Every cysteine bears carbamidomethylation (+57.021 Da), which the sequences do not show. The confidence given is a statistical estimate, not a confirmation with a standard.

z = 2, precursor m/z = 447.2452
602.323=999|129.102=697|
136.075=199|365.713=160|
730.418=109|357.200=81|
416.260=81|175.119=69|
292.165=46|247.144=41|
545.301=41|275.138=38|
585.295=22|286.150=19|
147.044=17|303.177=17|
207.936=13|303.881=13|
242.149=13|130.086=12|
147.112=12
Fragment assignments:
175.119: y1
303.177: y2
416.260: y3
545.301: y4
602.323: y5
730.418: y6
365.713: y6++
292.165: b2
286.150: y2-NH3
585.295: y5-NH3
357.200: y6-NH3++
275.138: b2-NH3
242.149: internal LQ
136.075: immonium Y
Match: YKGELQR
Est. probability: 0.99
Alternatives: nothing close
Chemical formula: C39H64N12O12; Calculated monoisotopic mass: 892.4767 Da; Precursor mass error: -0.9 ppm; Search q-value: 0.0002; Protein: Nebulette (NEBL, O76041); Organism: Homo sapiens; Order not fixed by the main ion series: none

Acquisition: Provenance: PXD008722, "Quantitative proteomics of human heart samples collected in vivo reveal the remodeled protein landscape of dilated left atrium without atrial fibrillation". Sample species: Homo sapiens. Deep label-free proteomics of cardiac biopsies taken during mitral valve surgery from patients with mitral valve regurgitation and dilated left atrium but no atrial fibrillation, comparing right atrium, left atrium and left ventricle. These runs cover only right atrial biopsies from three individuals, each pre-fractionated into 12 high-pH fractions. Experimental condition: material: right atrium biopsy; clinical group: mitral valve regurgitation; fraction: 3. The digest was prepared with trypsin. For these measurements the instrument was Q Exactive and fragmentation was done by HCD.